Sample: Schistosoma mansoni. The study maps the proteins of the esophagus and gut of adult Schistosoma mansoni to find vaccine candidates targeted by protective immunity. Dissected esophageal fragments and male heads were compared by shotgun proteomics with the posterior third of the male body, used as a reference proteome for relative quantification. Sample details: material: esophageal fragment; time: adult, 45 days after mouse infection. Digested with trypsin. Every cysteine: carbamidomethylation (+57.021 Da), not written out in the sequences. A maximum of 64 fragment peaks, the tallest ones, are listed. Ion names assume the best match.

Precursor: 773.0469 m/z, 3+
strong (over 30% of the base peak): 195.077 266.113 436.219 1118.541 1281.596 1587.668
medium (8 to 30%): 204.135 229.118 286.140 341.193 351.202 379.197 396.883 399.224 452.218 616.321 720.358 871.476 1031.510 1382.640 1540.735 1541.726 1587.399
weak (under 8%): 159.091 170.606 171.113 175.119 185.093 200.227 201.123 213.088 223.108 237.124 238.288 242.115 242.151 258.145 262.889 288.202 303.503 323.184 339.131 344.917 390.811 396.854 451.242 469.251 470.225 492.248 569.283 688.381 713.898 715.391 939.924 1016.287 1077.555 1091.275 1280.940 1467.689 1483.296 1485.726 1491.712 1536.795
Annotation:
ion	m/z
y2	204.14
y3	341.19
y4	469.25
y5	616.32
y6	715.39
y8	871.48
y9	1031.51
y10	1118.54
y11	1281.60
y12	1382.64
y14	1540.74
b2	195.08
b3	266.11
b4	379.20
b5	436.22
y3-H2O	323.18
y4-H2O	451.24
a4	351.20
int(IG)	171.11
int(ID-CO)	201.12
int(ID)	229.12
int(AIG)	242.15
int(GID)	286.14
int(IGID)	399.22
y14 isotope	1541.73
Best candidate: PN[Ammonia-loss]AIGIDLGTTYSCVGVFQHGK, probability 0.75; else anything else, probability 0.25